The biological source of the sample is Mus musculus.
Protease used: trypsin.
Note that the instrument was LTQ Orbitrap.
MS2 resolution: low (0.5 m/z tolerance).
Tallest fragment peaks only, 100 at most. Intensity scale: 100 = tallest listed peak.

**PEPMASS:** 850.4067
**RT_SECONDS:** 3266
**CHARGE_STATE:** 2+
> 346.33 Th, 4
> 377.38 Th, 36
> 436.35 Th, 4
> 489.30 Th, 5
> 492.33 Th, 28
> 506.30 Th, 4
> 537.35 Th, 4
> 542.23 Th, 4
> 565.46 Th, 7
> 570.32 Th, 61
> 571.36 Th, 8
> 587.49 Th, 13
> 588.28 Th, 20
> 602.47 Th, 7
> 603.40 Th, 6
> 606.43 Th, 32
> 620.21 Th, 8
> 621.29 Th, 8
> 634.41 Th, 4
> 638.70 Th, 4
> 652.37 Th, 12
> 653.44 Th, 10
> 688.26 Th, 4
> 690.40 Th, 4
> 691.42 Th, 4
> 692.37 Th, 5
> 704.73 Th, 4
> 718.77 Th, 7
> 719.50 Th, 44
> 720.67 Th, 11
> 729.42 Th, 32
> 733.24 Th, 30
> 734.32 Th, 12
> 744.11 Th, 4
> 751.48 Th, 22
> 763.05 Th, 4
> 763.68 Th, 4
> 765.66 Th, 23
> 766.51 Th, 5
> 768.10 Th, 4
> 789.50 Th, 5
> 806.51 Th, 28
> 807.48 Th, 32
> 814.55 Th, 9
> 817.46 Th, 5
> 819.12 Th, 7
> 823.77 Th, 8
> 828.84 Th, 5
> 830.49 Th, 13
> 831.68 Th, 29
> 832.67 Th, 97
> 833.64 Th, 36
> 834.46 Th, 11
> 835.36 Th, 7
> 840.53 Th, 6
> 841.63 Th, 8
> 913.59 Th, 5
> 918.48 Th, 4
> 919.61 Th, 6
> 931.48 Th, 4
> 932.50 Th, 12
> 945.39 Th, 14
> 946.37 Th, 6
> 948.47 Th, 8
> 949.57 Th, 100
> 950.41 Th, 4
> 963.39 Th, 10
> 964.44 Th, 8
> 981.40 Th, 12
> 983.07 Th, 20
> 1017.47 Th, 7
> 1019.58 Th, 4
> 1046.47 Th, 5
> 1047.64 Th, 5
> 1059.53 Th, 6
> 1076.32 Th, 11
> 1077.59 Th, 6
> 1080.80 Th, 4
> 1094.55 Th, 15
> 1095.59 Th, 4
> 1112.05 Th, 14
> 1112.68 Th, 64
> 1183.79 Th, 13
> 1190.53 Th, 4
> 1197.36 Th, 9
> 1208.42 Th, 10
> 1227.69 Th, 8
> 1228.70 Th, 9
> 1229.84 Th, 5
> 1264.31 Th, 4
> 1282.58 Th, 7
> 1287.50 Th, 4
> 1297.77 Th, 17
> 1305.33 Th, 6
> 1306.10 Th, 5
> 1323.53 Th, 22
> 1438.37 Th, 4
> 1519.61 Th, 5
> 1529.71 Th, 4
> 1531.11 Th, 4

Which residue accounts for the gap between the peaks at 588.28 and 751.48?
The peaks are 163.20 apart, matching tyrosine (Y) with residue mass 163.06.

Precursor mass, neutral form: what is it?
Neutral mass: 1698.799 Da; formula: (m/z − 1.00728) × 2.

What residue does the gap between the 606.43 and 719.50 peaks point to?
The observed gap, 113.07, agrees with the residue mass of leucine or isoleucine (L/I), 113.08.

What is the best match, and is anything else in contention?
1) EIC[+57.0215]NAYTELNDPVR[+6.0201] (confidence 99%)

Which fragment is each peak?
377.38 [y3], 492.33 [y4], 606.43 [y5], 719.50 [y6], 949.57 [y8], 1112.68 [y9], 1183.79 [y10], 1297.77 [y11], 729.42 [y12^2], 588.28 [b5], 751.48 [b6], 981.40 [b8], 1094.55 [b9], 1323.53 [b11], 830.49 [y7-H2O], 932.50 [y8-NH3], 570.32 [b5-H2O], 963.39 [b8-H2O], 1077.59 [b9-NH3], 1190.53 [b10-H2O], 489.30 [a4], 841.63 [p-H2O^2], 720.67 [y6 isotope], 950.41 [y8 isotope]

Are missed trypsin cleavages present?
Missed sites: 0.

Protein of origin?
Lysine--tRNA ligase (Kars1, Q99MN1), residues 492 to 505.

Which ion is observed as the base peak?
The ion at m/z 949.57 is y8, corresponding to the last 8 residues (TELNDPVR), charge 1+.